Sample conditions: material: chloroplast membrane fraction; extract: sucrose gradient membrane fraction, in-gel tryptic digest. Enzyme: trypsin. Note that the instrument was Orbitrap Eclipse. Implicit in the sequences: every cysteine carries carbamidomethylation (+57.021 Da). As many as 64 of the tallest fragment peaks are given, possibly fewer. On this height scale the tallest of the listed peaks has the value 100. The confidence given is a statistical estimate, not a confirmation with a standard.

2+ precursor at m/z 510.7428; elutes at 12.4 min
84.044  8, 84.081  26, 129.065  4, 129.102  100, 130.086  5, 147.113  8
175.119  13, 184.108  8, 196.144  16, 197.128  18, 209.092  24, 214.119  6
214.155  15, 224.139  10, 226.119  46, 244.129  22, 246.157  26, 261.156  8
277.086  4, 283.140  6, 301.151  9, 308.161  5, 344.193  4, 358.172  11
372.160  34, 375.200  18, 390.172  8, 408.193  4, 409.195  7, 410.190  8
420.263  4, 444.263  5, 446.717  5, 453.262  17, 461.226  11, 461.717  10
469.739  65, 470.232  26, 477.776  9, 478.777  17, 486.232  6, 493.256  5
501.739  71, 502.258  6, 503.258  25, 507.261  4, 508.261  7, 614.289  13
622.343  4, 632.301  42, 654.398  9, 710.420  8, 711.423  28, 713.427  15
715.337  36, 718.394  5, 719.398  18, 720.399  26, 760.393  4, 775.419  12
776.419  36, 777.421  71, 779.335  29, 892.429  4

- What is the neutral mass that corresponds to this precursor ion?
  It comes to 1019.471 Da, via (m/z − 1.00728) × 2.

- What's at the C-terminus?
  That is arginine (R).

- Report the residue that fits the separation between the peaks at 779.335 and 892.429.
  It works out to 113.094, which fits leucine or isoleucine (L/I) (residue mass 113.084).

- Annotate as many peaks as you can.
  84.044 [immonium E-H2O]; 175.119 [y1]; 214.155 [a2]; 224.139 [b2-H2O]; 246.157 [y2]; 358.172 [y3-NH3]; 372.160 [b3-NH3]; 375.200 [y3]; 390.172 [y6++]; 446.717 [y7++]; 486.232 [y4-NH3]; 501.739 [parent-H2O++]; 503.258 [y4]; 614.289 [y5-H2O]; 632.301 [y5]; 715.337 [y6-CH4SO]; 779.335 [y6]; 892.429 [y7]

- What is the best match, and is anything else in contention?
  QLM(+15.99)EQEAR - 99%

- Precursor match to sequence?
  With a calculated m/z of 510.7426, the error comes to +0.4 ppm.